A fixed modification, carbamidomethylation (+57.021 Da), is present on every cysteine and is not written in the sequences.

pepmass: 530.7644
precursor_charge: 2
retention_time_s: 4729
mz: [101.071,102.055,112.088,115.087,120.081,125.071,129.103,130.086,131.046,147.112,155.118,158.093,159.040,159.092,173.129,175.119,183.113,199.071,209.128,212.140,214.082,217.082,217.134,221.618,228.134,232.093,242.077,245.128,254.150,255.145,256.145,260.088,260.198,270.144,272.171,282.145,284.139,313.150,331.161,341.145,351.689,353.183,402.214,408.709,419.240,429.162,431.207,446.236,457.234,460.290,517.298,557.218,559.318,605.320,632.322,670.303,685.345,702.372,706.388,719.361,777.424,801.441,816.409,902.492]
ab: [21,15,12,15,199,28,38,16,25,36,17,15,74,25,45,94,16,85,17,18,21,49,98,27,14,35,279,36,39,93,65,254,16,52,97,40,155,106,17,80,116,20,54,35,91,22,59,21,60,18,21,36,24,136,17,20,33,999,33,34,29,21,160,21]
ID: [+43.0058]-DTVPWFPR
Reliability: firm, 99%
Modified residues: carbamylation on the N-terminus
Formula: C50H69N13O13
Calculated mass: 1059.5138 Da
Mass error: +0.4 ppm
Share of listed intensity explained: 71%
Cleavages seen: 7 of 7
Source protein: Phenylalanine-4-hydroxylase (PAH, P00439)
Protein positions: 116-123
Taxon: Homo sapiens
Observed mass: 1059.514 Da
Peak assignments: 112.088 R-NH3 immonium, 120.081 F immonium, 131.046 a1, 158.093 y1-NH3, 159.040 b1, 159.092 W immonium, 175.119 y1, 217.134 int FP-CO, 232.093 a2, 242.077 b2-H2O, 245.128 int FP, 255.145 y2-NH3, 256.145 int PW-CO, 260.088 b2, 272.171 y2, 284.139 int PW, 331.161 a3, 341.145 b3-H2O, 351.689 y5^2, 402.214 y3-NH3, 419.240 y3, 431.207 int PWF, 605.320 y4, 685.345 y5-NH3, 702.372 y5, 801.441 y6, 902.492 y7

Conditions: The specimen is from Homo sapiens. Sample conditions: material: liver tissue; method: LC-MS/MS, Q Exactive HF. Protease for the digest: trypsin. MS2 fragmentation method: HCD.